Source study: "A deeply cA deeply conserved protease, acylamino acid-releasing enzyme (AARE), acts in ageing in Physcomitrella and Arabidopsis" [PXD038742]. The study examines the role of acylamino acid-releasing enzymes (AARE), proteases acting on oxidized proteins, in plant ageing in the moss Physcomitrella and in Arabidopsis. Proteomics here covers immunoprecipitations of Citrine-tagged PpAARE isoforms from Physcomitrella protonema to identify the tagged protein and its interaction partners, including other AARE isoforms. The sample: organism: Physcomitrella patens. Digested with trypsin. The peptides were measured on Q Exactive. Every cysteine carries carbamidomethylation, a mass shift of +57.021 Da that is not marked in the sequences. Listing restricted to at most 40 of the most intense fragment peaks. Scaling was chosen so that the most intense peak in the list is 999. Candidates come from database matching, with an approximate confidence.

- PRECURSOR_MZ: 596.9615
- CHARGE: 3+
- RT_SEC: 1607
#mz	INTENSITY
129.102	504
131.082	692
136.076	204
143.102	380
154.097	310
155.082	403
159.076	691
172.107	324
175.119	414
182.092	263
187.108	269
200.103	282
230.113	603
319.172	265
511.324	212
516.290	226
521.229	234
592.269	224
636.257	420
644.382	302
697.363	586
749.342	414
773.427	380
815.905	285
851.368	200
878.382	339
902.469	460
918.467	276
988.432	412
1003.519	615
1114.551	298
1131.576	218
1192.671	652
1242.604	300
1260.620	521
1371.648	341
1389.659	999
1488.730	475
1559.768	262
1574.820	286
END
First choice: SAAAVEEQTEEKNVQR
Estimated probability: 99%
Mass error: -1.3 ppm; Matched intensity: 52%; Cleavages seen: 12 of 15; Source protein: Large ribosomal subunit protein uL5c (PHYPA_002810, A0A2K1L1W3); Specificity: one end was not made by the enzyme; Residues whose order the peaks leave open: S1-A2, N13-Q15
Ions assigned:
mz,ion
175.119,y1
516.290,y4
644.382,y5
773.427,y6
902.469,y7
1003.519,y8
1131.576,y9
1260.620,y10
1389.659,y11
1488.730,y12
1559.768,y13
815.905,y14 2+
159.076,b2
230.113,b3
1114.551,y9-NH3
1242.604,y10-H2O
1371.648,y11-H2O
131.082,a2